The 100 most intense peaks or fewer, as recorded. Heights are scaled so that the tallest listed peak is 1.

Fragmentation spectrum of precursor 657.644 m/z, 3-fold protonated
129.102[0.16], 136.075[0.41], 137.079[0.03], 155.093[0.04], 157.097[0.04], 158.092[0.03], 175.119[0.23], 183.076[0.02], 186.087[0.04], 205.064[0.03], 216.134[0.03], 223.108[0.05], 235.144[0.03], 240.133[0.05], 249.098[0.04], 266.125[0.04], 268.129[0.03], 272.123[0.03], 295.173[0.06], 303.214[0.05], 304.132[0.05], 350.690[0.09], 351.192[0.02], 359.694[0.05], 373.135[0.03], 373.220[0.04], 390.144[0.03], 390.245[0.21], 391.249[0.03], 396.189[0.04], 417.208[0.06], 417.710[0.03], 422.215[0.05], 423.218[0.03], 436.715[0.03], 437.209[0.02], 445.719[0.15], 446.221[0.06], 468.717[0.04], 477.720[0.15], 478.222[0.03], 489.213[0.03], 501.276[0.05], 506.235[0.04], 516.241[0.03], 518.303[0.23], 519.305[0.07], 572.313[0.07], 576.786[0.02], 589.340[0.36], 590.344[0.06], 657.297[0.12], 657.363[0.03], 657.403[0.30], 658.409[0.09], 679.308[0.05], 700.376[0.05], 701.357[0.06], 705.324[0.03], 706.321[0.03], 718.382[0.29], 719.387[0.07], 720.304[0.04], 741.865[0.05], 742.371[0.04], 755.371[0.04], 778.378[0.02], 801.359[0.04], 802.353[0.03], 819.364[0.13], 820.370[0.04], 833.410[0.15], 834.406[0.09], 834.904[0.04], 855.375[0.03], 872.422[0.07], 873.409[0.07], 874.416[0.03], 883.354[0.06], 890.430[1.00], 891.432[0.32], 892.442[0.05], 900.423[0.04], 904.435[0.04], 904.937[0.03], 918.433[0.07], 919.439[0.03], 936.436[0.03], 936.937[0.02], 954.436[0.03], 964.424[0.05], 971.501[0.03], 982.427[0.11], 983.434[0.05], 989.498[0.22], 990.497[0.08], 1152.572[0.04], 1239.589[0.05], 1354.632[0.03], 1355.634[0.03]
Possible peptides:
1. VGM[+15.9949]GQKDSYVGDEAQSKR: 0.99
Molecular formula: C80H131N25O31S; Calculated monoisotopic mass: 1969.9164 Da; Order not fixed by the main ion series: G4-Q5
Labelled peaks:
| m/z | ion |
|---|---|
| 129.102 | a2 |
| 136.075 | Imm-Y |
| 137.079 | Imm-Y isotope |
| 157.097 | b2 |
| 158.092 | y1-NH3 |
| 175.119 | y1 |
| 186.087 | internal GQ |
| 205.064 | internal GM[+15.9949] |
| 216.134 | internal SK |
| 240.133 | b3-CH4SO |
| 272.123 | internal VGD |
| 295.173 | y5++ |
| 303.214 | y2 |
| 304.132 | b3 |
| 350.690 | y6-H2O++ |
| 351.192 | y6-H2O++ isotope |
| 359.694 | y6++ |
| 373.135 | internal GDEA |
| 373.220 | y3-NH3 |
| 390.144 | internal GM[+15.9949]GQ |
| 390.245 | y3 |
| 391.249 | y3 isotope |
| 417.208 | y7++ |
| 417.710 | y7++ isotope |
| 436.715 | y8-H2O++ |
| 437.209 | y8-NH3++ |
| 445.719 | y8++ |
| 446.221 | y8++ isotope |
| 489.213 | b5 |
| 501.276 | y4-NH3 |
| 518.303 | y4 |
| 519.305 | y4 isotope |
| 572.313 | y5-NH3 |
| 576.786 | y10++ |
| 589.340 | y5 |
| 590.344 | y5 isotope |
| 700.376 | y6-H2O |
| 701.357 | y6-NH3 |
| 718.382 | y6 |
| 719.387 | y6 isotope |
| 741.865 | y13++ |
| 742.371 | y13++ isotope |
| 755.371 | b8-CH4SO |
| 801.359 | b8-H2O |
| 819.364 | b8 |
| 820.370 | b8 isotope |
| 833.410 | y7 |
| 834.406 | y7 isotope |
| 872.422 | y8-H2O |
| 873.409 | y8-NH3 |
| 874.416 | y8-NH3 isotope |
| 890.430 | y8 |
| 891.432 | y8 isotope |
| 892.442 | y8 2nd isotope |
| 904.435 | y17-CH4SO++ |
| 904.937 | y17-CH4SO++ isotope |
| 918.433 | b9-CH4SO |
| 919.439 | b9-CH4SO isotope |
| 936.436 | y17++ |
| 936.937 | y17++ isotope |
| 954.436 | a9 |
| 964.424 | b9-H2O |
| 982.427 | b9 |
| 983.434 | b9 isotope |
| 989.498 | y9 |
| 990.497 | y9 isotope |
| 1152.572 | y10 |
| 1239.589 | y11 |
| 1354.632 | y12 |
| 1355.634 | y12 isotope |

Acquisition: Origin (species): Homo sapiens. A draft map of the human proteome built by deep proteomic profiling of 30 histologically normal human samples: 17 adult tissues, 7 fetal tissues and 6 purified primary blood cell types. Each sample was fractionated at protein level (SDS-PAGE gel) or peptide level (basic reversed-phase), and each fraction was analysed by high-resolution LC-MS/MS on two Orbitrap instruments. Conditions of this sample: clinical group: histologically normal; time: fetal; material: heart; extract: basic reversed-phase peptide fractionation; method: basic reversed-phase fractionation, LTQ Orbitrap Elite; fraction: 26. Fragmentation was done with HCD.